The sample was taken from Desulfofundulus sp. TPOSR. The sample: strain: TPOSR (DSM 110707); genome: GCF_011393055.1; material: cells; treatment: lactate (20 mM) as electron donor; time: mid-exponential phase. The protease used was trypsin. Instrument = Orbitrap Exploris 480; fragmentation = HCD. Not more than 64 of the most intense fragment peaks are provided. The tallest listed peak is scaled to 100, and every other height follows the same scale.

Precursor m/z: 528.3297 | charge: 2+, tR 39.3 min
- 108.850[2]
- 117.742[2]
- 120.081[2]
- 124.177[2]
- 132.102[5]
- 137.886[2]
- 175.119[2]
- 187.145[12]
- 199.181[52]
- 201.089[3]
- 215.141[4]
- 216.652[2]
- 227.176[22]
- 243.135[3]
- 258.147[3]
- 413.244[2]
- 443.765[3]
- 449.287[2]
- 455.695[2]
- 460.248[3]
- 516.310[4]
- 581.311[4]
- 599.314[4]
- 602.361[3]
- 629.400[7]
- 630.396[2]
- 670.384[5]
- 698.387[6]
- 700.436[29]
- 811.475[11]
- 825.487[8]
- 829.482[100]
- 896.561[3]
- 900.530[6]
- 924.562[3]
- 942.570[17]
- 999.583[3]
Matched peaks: 132.102 is y1, 199.181 is a2, 201.089 is EA internal, 215.141 is LE-CO internal, 227.176 is b2, 243.135 is LE internal, 413.244 is b7++, 516.310 is y4, 629.400 is y5, 700.436 is y6, 811.475 is y7-H2O, 825.487 is b7, 829.482 is y7, 896.561 is a8, 924.562 is b8, 942.570 is y8
Putative peptide: LLEALREVL
Probability correct: 99%
Also possible: none
PTMs: none
Precursor error: +5.9 ppm
Cleavages seen: 7 of 8
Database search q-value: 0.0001
Measured neutral mass: 1054.645 Da